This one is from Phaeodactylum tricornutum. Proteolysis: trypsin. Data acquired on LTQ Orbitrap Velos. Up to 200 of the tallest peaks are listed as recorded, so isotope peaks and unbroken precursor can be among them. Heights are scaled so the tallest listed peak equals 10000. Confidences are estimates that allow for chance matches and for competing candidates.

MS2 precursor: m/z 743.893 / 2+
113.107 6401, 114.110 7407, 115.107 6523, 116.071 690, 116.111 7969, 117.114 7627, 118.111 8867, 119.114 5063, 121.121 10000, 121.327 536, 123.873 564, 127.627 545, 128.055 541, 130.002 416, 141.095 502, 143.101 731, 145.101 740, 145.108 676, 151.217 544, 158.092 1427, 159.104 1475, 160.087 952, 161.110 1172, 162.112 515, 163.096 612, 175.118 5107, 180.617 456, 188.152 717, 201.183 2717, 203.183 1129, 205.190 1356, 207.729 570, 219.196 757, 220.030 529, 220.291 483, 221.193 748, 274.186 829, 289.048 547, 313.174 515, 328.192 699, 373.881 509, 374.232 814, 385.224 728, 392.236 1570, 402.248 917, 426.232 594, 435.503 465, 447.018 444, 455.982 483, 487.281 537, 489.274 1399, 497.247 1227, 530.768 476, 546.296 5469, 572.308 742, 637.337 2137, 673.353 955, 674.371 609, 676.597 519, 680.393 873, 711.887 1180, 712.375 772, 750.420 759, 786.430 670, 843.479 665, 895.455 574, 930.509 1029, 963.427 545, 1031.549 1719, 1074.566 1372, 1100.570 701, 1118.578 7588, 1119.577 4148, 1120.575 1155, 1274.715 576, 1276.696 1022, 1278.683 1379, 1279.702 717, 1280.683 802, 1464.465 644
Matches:
  [+304.2054]-STSGLTM[+15.9949]SQVR: 99%
Modifications: an iTRAQ 8-plex tag on the N-terminus and oxidation on M7; Formula: C53[13C]7H107N18[15N]O22S; Matched intensity: 55%; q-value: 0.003; Protein match: Uncharacterized protein (PHATRDRAFT_34564, B7FV71); Location: 54-64; Species: Phaeodactylum tricornutum; Observed mass: 1485.771 Da; Stretches of unproven order: T2-G4, T6-M7
Ion assignments: 175.12 = y1 | 274.19 = y2 | 402.25 = y3 | 489.27 = y4 | 392.24 = b1 | 637.34 = b4 | 750.42 = b5 | 158.09 = y1-NH3 | 385.22 = y3-NH3 | 572.31 = y5-CH4SO | 711.89 = precursor-CH4SO 2+ | 113.11 = reporter ion | 114.11 = reporter ion | 115.11 = reporter ion | 116.11 = reporter ion | 117.11 = reporter ion | 118.11 = reporter ion | 119.11 = reporter ion | 121.12 = reporter ion